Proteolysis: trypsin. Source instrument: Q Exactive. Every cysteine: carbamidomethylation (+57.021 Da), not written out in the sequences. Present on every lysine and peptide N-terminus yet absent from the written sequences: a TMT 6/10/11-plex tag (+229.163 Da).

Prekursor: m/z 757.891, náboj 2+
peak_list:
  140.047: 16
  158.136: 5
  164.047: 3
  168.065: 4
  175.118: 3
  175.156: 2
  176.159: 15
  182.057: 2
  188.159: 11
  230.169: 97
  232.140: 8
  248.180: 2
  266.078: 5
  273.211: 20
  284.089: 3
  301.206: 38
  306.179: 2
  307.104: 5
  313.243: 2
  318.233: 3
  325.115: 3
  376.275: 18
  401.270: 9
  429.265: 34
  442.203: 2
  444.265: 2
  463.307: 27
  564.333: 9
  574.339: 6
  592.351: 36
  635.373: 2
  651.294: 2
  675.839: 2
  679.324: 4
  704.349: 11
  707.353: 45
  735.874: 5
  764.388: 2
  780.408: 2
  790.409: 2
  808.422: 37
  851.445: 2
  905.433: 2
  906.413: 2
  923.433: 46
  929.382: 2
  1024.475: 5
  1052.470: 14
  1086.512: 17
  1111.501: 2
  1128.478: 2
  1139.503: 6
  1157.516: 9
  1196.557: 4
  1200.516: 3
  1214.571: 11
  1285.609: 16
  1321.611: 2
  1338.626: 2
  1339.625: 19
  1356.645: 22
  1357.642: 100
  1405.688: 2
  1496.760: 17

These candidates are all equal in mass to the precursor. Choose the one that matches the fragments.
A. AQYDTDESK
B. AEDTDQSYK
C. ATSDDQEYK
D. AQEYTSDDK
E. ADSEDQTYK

Choice A (AQYDTDESK). Counting the matched b and y ions gives 12 for A, 4 for B, 4 for C, 7 for D and 4 for E.

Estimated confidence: almost certain
What each peak is:
* 230.17 = tag ion
* 923.43 = b6
* 707.35 = b4
* 301.21 = b1
* 808.42 = y5
* 592.35 = y3
* 429.27 = b2
* 463.31 = y2
* 273.21 = a1
* 376.28 = y1
* 1086.51 = y7
* 1052.47 = b7
* 1214.57 = y8
* 564.33 = a3
* 401.27 = a2
* 574.34 = y3-H2O
* 1139.50 = b8
* 1024.48 = a7
* 1196.56 = y8-H2O
* 1111.50 = a8